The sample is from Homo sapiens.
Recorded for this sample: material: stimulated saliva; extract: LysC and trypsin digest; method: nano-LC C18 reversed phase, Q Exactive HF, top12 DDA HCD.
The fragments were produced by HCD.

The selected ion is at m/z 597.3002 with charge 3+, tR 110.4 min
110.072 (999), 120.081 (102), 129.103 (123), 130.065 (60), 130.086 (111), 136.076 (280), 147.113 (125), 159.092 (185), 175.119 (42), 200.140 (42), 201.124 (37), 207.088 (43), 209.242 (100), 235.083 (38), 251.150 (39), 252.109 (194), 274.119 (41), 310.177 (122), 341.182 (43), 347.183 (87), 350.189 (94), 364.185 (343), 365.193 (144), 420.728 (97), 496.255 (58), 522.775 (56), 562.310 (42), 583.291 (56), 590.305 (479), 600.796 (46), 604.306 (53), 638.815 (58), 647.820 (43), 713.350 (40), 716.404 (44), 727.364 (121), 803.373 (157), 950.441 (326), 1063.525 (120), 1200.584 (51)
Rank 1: HNLPQHLFGYSWYK 0.99
Modifications: none | Chemical formula: C87H116N22O20 | Precursor error: +2.9 ppm | Bond coverage: 11 of 13 | Order taken from the database: H1-N2, P4-Q5
Peak labels: 110.072 imm H; 120.081 imm F; 129.103 y1-H2O+; 130.086 y1-NH3+; 136.076 imm Y; 147.113 y1+; 159.092 imm W; 235.083 b2-NH3+; 251.150 int. HL; 252.109 b2+; 274.119 int. SW; 310.177 y2+; 347.183 b3-H2O+; 364.185 b6++; 365.193 b3+; 420.728 b7++; 496.255 y3+; 522.775 b9++; 562.310 a5+; 583.291 y4+; 590.305 b5+; 600.796 y9++; 604.306 b10++; 638.815 b11-H2O++; 647.820 b11++; 713.350 y11++; 727.364 b6+; 803.373 y6+; 950.441 y7+; 1063.525 y8+; 1200.584 y9+